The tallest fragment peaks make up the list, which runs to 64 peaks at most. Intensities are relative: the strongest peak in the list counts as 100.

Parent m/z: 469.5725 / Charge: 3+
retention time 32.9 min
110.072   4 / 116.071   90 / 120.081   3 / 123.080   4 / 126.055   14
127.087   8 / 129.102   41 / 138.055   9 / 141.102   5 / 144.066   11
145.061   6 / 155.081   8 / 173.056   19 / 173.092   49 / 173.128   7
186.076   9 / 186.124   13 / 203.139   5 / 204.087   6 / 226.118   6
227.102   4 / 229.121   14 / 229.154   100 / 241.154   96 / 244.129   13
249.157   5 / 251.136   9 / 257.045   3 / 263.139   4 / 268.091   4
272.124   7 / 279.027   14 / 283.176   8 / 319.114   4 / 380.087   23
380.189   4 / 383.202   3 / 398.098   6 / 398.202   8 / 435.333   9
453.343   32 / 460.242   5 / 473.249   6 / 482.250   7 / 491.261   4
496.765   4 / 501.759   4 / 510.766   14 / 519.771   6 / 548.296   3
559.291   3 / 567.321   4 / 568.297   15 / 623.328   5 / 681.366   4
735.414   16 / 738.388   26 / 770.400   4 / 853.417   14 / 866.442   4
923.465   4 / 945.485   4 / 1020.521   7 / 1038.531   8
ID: DGVPGKDGPRGPTGP
Certainty: very strong, 99%
Alternatives: nothing close
Modified residues: none; Molecular formula: C59H95N19O21; Calculated mass: 1405.6950 Da; Error: +0.5 ppm; Bond coverage: 9 of 14; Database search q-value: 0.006; Protein match: Collagen alpha-1(III) chain (COL3A1, P02461); Stretches of unproven order: D1-G2, P9-T13
Assigned peaks: 116.071 -> y1 +P; 173.092 -> y2 +G; 681.366 -> y7; 738.388 -> y8 +G; 853.417 -> y9 +D; 491.261 -> y10++ +K; 1038.531 -> y11 +G; 519.771 -> y11++; 568.297 -> y12++ +P; 173.056 -> b2 +DG; 272.124 -> b3 +V; 155.081 -> y2-H2O; 482.250 -> y10-H2O++; 1020.521 -> y11-H2O; 510.766 -> y11-H2O++; 559.291 -> y12-H2O++; 145.061 -> a2; 244.129 -> a3; 283.176 -> PGK internal; 398.202 -> PGKD internal

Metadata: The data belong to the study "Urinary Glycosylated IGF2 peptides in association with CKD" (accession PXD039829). The sample is from Homo sapiens. Sample conditions: material: urine; method: CE-MS/MS, Orbitrap Velos, positive mode, HCD. Peptides analyzed as is, no protease digest.